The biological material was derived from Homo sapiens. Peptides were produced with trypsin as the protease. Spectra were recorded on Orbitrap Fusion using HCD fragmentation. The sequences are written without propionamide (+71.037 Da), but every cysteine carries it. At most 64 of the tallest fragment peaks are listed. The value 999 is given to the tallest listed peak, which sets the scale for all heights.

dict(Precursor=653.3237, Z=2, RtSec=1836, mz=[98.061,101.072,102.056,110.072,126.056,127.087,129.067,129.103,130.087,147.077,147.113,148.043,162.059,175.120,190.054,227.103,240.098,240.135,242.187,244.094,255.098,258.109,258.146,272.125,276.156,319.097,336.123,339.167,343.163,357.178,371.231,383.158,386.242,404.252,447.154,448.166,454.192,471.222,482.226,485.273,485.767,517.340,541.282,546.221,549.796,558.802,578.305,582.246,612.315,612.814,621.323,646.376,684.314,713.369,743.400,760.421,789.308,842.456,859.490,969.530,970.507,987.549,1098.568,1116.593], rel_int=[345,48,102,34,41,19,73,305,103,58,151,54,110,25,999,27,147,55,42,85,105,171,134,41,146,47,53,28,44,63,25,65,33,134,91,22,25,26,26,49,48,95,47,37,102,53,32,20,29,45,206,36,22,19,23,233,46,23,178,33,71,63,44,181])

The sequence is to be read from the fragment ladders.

For the precursor at m/z 653.3237 in charge state 2+, the neutral mass is 1304.633 Da.

The y-ion series, read from the C-terminus, with a start of 19.018 (water plus a proton):
y1 147.113: +128.095 = K
y2 276.156: +129.043 = E
y3 404.252: +128.096 = K
y4 517.340: +113.088 = L/I
y5 646.376: +129.036 = E
y6 760.421: +114.045 = N
y7 859.490: +99.069 = V
y8 987.549: +128.059 = Q
y9 1116.593: +129.044 = E
Subtract the last y ion from the whole peptide (MH+): 189.05 = M(+15.99) with the terminal +42.01

b ions, from the N-terminus, starting at a proton (1.007):
b1 190.054: +189.047 = M(+15.99) with the terminal +42.01
b2 319.097: +129.043 = E
b3 447.154: +128.057 = Q
b4 546.221: +99.067 = V
b6 789.308: +243.087 = tentatively D + Q, or E + N, or G + W, order unknown

The matched peptide reads [Acetyl]-M[Oxidation]EQVNELKEK and has a calculated mass of 1304.628 Da. The ladders do not distinguish L from I.

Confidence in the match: very high, 99%
Peak annotations:
147.113 y1
276.156 y2
404.252 y3
517.340 y4
646.376 y5
760.421 y6
859.490 y7
987.549 y8
1116.593 y9
558.802 y9^2
190.054 b1
319.097 b2
447.154 b3
546.221 b4
789.308 b6
129.103 y1-H2O
130.087 y1-NH3
258.146 y2-H2O
386.242 y3-H2O
743.400 y6-NH3
842.456 y7-NH3
969.530 y8-H2O
485.273 y8-H2O^2
485.767 y8-NH3^2
549.796 y9-H2O^2
255.098 b2-CH4SO
383.158 b3-CH4SO
482.226 b4-CH4SO
162.059 a1
621.323 precursor-CH4SO^2
240.098 EQ-H2O internal
242.187 LK internal
244.094 NE internal
258.109 EQ internal
339.167 EQV-H2O internal
343.163 VNE internal
357.178 EQV internal
371.231 ELK internal
471.222 EQVN internal
101.072 immonium Q
102.056 immonium E